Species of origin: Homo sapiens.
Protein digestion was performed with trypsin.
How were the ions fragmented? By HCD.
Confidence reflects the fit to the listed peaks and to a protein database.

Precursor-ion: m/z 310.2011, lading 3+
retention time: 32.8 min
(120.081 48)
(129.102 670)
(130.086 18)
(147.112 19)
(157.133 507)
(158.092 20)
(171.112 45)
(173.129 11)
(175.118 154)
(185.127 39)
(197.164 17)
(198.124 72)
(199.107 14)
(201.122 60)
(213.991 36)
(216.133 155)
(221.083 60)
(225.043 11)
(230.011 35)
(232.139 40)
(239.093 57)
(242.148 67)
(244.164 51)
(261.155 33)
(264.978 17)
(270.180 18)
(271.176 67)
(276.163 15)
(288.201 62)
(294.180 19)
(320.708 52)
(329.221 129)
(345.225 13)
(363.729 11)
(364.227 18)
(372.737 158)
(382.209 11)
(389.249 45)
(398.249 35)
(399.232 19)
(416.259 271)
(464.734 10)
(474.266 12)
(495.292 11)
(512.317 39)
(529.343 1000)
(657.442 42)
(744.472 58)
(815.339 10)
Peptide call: AISKLQIR - 99%
Formula: C41H77N13O11
Precursor error: -5.5 ppm
Backbone bonds with an ion: 6 of 7
Source protein: RING finger protein 150 (RNF150, Q9ULK6)
Position in protein: 255-262
Observed mass: 927.581 Da
Stretches of unproven order: A1-I2
Ions assigned:
(120.081 48) unknown
(129.102 670) unknown
(130.086 18) unknown
(147.112 19) unknown
(157.133 507) a2
(158.092 20) y1-NH3
(171.112 45) unknown
(173.129 11) internal IS-CO
(175.118 154) y1
(185.127 39) b2
(197.164 17) unknown
(198.124 72) internal SK-H2O
(199.107 14) unknown
(201.122 60) internal IS
(213.991 36) unknown
(216.133 155) internal SK
(221.083 60) unknown
(225.043 11) unknown
(230.011 35) unknown
(232.139 40) unknown
(239.093 57) unknown
(242.148 67) internal LQ
(244.164 51) a3
(261.155 33) unknown
(264.978 17) unknown
(270.180 18) unknown
(271.176 67) y2-NH3
(276.163 15) unknown
(288.201 62) y2
(294.180 19) unknown
(320.708 52) y5-NH3++
(329.221 129) y5++
(345.225 13) unknown
(363.729 11) y6-H2O++
(364.227 18) y6-NH3++
(372.737 158) y6++
(382.209 11) unknown
(389.249 45) unknown
(398.249 35) y3-H2O
(399.232 19) y3-NH3
(416.259 271) y3
(464.734 10) unknown
(474.266 12) unknown
(495.292 11) unknown
(512.317 39) y4-NH3
(529.343 1000) y4
(657.442 42) y5
(744.472 58) y6
(815.339 10) unknown